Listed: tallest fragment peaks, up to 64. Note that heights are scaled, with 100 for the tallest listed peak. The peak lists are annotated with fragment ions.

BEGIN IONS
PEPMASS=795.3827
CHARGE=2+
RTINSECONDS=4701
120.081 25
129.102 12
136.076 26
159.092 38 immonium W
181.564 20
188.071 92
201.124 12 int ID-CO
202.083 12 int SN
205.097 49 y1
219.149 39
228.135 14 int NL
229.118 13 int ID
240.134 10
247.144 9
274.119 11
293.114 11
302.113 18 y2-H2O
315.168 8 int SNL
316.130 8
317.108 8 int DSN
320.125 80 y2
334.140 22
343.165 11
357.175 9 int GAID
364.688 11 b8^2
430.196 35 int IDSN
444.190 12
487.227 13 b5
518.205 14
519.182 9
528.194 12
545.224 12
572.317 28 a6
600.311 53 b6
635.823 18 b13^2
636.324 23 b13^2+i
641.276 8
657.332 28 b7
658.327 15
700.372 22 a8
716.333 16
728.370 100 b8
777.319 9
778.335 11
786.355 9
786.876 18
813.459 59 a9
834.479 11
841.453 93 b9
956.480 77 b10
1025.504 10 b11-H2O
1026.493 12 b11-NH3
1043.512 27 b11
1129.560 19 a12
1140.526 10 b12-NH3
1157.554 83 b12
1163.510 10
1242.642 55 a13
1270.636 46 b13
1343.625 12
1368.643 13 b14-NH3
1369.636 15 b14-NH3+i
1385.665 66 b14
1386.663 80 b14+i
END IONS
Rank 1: REGSGIGAIDSNLDW (prob. 99%)
Monoisotopic mass: 1588.7481 Da | Share of listed intensity explained: 73% | Cleavages seen: 10 of 14 | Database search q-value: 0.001 | Species: Homo sapiens | Stretches of unproven order: R1-G5

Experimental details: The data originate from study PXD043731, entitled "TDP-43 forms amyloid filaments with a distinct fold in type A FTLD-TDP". Organism of origin: Homo sapiens. Digestion: chymotrypsin. MS instrument: Orbitrap Eclipse | fragmentation: HCD.